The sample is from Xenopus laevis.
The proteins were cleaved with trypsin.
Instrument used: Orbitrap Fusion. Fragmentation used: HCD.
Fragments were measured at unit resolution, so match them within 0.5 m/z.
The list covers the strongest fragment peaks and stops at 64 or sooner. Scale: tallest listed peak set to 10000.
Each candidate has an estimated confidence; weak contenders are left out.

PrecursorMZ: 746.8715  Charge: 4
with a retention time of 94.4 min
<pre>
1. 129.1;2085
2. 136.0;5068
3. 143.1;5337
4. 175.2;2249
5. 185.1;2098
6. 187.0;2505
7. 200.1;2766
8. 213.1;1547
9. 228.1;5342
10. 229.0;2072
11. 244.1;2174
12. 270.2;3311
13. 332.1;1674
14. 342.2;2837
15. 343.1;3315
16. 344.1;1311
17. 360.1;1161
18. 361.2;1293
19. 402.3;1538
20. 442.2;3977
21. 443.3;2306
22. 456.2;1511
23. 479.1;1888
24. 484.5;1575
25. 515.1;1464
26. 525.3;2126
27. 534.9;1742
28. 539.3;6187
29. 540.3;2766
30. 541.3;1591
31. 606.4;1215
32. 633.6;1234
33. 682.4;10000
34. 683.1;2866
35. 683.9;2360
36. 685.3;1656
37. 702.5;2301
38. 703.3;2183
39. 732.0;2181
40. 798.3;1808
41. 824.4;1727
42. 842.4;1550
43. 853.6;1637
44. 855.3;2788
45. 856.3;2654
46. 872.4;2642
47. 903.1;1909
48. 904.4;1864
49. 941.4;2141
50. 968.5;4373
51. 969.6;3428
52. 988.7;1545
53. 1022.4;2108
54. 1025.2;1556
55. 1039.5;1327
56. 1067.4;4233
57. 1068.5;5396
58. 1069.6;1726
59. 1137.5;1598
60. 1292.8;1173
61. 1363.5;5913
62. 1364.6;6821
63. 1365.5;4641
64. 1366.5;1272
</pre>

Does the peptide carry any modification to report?
Nope.

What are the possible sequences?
{"GIDAERVNLVINLDVPEDWETYMHR": 0.99}

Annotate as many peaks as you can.
175.2 y1 +R, 606.4 y4 +YMH, 1022.4 y7 +WET, 1137.5 y8 +D, 1363.5 y10 +PE, 682.4 y10^2, 732.0 y11^2 +V, 903.1 y14^2 +NLD, 855.3 b8, 968.5 b9 +L, 1067.4 b10 +V, 143.1 a2, 1039.5 a10, 136.0 Y immonium, 969.6 b9+i